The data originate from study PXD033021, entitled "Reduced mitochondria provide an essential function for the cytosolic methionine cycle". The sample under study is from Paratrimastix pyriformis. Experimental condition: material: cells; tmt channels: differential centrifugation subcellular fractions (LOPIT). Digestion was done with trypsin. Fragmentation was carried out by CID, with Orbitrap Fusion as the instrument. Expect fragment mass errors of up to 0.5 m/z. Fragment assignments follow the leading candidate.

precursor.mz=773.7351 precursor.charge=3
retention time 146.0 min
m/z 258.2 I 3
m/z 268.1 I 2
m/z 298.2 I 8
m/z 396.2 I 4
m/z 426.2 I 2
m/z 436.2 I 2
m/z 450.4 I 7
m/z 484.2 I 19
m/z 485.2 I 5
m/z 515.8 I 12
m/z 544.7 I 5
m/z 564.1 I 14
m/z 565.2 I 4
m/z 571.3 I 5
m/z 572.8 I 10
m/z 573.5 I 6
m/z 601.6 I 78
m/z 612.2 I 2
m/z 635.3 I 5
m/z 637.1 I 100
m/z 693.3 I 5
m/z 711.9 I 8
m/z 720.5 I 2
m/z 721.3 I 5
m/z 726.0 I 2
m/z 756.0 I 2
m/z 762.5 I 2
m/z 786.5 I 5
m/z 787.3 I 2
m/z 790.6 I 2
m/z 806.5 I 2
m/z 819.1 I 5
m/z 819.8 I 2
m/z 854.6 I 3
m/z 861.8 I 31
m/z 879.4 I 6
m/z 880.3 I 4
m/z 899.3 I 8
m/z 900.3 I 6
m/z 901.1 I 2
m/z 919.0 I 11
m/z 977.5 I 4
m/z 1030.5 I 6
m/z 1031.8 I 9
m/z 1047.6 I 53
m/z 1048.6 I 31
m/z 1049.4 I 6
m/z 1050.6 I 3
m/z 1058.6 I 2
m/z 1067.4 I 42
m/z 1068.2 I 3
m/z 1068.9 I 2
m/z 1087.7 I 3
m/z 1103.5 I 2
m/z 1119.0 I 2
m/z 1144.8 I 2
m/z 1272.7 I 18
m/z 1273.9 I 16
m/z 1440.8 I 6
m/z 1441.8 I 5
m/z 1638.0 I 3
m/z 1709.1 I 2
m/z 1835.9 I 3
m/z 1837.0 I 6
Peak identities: 258.2 y3 +APA, 484.2 y5 +PE, 612.2 y6 +Q, 879.4 y9 +PVA, 1047.6 y11 +PA, 786.5 b5, 899.3 b6 +L, 1030.5 b7 +M, 515.8 b7^2, 1087.7 b8 +G, 572.8 b9^2 +G, 601.6 b10^2 +G, 1272.7 b11 +A, 637.1 b11^2, 1440.8 b13 +PA, 819.1 b15^2 +PV, 854.6 b16^2 +A, 1835.9 b17 +Q, 1031.8 b19^2 +PE, 1067.4 b20^2 +A, 426.2 b2-17, 711.9 b13-18^2, 485.2 y5 13C, 787.3 b5 13C, 880.3 y9 13C, 900.3 b6 13C, 1048.6 y11 13C, 1273.9 b11 13C, 1441.8 b13 13C
Best match: [+229.1629]-NVDDLLMGGGAPAPVAQPEAPA [very high, 99%]
Monoisotopic mass: 2318.1779 Da
Precursor error: +2.4 ppm
Explained intensity: 74%
Bonds covered: 13 of 21
Observed mass: 2318.183 Da
Residues the ladder does not order: N1-L5, P12-A13, P14-V15, P18-E19, P21-A22